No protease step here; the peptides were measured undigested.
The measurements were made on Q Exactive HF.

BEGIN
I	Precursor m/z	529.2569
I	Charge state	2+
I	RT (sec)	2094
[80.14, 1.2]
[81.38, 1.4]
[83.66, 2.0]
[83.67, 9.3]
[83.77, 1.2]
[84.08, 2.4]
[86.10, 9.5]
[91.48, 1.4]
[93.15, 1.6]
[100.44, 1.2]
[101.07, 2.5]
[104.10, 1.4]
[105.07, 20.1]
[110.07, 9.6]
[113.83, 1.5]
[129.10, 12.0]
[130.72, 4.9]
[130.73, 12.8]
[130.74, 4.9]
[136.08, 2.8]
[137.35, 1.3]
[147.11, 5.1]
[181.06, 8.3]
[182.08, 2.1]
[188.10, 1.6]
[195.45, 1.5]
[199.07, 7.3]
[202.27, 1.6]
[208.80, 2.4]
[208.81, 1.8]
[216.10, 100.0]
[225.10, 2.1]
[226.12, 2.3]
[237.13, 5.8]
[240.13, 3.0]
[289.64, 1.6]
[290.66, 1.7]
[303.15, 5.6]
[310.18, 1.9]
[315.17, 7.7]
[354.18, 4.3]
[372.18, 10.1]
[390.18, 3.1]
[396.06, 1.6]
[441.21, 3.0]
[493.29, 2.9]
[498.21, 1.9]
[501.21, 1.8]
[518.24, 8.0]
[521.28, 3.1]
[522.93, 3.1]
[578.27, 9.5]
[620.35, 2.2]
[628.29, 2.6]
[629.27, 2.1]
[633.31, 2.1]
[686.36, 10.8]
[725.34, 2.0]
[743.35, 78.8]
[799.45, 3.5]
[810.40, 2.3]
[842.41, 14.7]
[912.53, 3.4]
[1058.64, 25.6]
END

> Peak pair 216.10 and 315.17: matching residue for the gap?
The step is 99.07; valine (V) has residue mass 99.07 and matches it.

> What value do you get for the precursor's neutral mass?
1056.499 Da, i.e. (m/z − 1.00728) × 2.

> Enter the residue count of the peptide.
It contains 9 residues.

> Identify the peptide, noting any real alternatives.
1. SQVPQQSHF (99%)

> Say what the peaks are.
303.15 y2+
390.18 y3+
518.24 y4+
743.35 y6+
372.18 y6++
842.41 y7+
216.10 b2+
315.17 b3+
501.21 y4-NH3+
628.29 y5-H2O+
629.27 y5-NH3+
725.34 y6-H2O+
199.07 b2-NH3+
188.10 a2+
225.10 internal SH
226.12 internal PQ
354.18 internal PQQ
441.21 internal PQQS
578.27 internal PQQSH
101.07 imm. Q
110.07 imm. H

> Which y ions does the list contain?
y2, y3, y4, y6 and y7.

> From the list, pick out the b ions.
b2 and b3.

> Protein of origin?
Transcription termination factor 2 (TTF2, Q9UNY4), residues 471 to 479.

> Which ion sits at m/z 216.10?
What appears at m/z 216.10 is b2+, namely the first 2 residues (SQ), charge 1+.